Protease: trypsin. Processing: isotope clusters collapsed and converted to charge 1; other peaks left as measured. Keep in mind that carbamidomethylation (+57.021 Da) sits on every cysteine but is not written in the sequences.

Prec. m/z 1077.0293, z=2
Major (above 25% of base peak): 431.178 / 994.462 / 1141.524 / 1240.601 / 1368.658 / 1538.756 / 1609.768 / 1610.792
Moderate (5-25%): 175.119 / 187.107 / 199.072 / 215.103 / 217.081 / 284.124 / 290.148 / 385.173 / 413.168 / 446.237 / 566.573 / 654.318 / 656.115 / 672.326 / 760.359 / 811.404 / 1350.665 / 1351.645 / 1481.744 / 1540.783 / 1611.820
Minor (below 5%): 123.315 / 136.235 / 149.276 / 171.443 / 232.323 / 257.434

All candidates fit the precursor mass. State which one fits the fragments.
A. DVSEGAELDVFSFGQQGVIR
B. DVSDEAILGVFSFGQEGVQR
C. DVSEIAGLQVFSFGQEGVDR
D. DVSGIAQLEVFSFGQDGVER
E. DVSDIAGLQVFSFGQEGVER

DVSEIAGLQVFSFGQEGVDR, listed as C. Series b and y, matched ions: 3 for A, 2 for B, 13 for C, 7 for D and 2 for E.

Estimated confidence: almost certain, 99%
Peaks accounted for:
- y10, 1141.52
- y14, 1538.76
- y12, 1368.66
- y11, 1240.60
- y9, 994.46
- b4, 431.18
- y7, 760.36
- b4-18, 413.17
- y1, 175.12
- y13, 1481.74
- y12-17, 1351.65
- b2, 215.10
- a2, 187.11
- b3-18, 284.12
- y4, 446.24
- int(SE), 217.08
- int(SE-18), 199.07
- y2, 290.15
- b7, 672.33
- b7-18, 654.32